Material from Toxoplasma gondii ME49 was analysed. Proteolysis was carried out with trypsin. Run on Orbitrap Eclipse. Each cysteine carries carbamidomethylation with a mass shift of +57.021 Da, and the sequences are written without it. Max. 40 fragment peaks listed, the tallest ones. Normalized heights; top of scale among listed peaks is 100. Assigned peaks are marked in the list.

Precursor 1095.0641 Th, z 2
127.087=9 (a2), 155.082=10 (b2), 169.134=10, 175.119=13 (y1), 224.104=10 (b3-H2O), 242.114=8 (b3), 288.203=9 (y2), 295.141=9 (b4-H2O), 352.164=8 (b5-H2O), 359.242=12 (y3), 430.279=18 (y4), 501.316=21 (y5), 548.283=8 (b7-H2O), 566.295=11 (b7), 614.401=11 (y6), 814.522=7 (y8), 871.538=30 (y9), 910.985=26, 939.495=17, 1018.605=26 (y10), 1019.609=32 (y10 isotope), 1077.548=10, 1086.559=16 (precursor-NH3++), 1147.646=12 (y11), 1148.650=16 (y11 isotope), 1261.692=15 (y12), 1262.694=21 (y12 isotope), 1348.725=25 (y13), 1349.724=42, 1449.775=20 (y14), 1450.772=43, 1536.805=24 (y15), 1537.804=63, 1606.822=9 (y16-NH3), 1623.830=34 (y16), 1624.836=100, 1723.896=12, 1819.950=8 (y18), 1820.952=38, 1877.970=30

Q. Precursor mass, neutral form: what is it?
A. (m/z − 1.00728) × 2 = 2188.114 Da.

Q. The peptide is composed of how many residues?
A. 23 residues in total.

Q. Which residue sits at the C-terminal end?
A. R (arginine).

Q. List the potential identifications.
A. GPSAGPVSSTSNEFGSLLAAALR - secure

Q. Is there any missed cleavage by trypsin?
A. No missed sites.

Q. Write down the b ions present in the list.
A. b2, b3 and b7.

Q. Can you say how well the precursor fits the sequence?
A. The computed m/z is 1095.0635; the error is therefore +0.6 ppm.

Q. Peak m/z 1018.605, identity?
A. At m/z 1018.605: y10, corresponding to the last 10 residues (FGSLLAAALR), charge 1+.